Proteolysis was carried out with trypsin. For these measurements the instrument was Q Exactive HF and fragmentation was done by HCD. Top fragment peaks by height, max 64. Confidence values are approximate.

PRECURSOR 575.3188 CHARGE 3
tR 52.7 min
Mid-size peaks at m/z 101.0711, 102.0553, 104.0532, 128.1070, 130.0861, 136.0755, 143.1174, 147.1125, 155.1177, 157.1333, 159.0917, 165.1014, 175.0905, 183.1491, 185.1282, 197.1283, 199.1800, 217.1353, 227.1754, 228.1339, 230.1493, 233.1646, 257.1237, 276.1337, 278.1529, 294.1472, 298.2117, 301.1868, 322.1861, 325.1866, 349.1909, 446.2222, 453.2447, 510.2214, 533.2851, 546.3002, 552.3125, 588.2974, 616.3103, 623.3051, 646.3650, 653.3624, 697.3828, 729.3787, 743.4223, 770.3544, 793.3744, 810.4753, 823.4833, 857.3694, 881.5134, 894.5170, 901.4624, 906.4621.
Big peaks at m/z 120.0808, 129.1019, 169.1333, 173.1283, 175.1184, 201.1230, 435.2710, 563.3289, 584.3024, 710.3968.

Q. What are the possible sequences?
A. KTKDDIEAIFQLFR
Assignment confidence: almost certain

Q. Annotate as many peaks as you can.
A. 101.0711 imm. Q, 102.0553 imm. E, 120.0808 imm. F, 175.1184 y1+, 228.1339 b4-H2O++, 230.1493 b2+, 322.1861 y2+, 435.2710 y3+, 546.3002 y4-NH3+, 563.3289 y4+, 588.2974 b5+, 710.3968 y5+, 823.4833 y6+, 894.5170 y7+, 901.4624 b8+

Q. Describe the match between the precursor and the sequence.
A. The computed m/z is 575.3174; the error is therefore +2.4 ppm.

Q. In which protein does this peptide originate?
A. Peptidase S49 domain-containing protein (PCOR1329_LOCUS81109, A0ABN9Y263, Prorocentrum cordatum), residues 345 to 358.